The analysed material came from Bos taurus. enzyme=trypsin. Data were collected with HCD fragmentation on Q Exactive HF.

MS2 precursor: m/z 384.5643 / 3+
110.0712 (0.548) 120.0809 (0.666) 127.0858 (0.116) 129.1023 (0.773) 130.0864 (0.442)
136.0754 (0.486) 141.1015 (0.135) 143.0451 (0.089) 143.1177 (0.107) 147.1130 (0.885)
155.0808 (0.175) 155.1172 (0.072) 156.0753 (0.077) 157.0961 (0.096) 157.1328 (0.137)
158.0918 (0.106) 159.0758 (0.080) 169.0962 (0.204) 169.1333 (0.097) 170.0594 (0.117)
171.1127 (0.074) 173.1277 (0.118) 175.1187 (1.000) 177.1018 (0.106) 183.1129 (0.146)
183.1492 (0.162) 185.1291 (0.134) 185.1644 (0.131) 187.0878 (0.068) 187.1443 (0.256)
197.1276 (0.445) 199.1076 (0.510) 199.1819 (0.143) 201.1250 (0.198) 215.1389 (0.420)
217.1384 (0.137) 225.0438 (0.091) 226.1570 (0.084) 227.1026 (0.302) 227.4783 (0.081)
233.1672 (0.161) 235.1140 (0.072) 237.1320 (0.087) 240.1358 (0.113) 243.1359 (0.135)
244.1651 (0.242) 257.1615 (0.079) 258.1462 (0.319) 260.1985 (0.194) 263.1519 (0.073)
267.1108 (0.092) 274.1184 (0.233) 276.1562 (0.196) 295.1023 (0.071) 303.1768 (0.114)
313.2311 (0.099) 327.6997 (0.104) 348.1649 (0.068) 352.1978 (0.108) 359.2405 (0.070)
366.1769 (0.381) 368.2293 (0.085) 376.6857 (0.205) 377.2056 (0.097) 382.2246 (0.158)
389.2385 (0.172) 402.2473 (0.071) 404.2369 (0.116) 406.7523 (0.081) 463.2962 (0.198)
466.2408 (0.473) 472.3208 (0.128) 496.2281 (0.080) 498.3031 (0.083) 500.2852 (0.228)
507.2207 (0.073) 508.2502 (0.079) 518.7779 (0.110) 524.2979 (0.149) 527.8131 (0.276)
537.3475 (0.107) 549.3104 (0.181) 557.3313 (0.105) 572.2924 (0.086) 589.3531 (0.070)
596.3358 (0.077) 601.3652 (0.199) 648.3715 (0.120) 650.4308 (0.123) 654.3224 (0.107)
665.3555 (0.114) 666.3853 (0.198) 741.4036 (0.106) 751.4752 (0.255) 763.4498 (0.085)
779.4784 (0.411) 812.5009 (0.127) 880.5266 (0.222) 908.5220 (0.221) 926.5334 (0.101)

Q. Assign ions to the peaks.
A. 129.10 -> y1-H2O | 130.09 -> y1-NH3 | 147.11 -> y1 | 199.11 -> a2 | 227.10 -> b2 | 258.15 -> y2-H2O | 276.16 -> y2 | 382.22 -> b7²⁺ | 389.24 -> y3 | 406.75 -> y7²⁺ | 463.30 -> y8²⁺ | 498.30 -> internal ELVR | 527.81 -> y9²⁺ | 557.33 -> y5 | 763.45 -> b7 | 812.50 -> y7

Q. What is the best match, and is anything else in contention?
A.
1. PELVRPALEK | 99%

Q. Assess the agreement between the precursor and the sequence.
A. The error is +0.1 ppm, given a calculated m/z of 384.5643.

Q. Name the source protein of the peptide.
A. Prostaglandin F synthase 1 (P05980), residues 92 to 101; number of other genes with the same peptide: 15.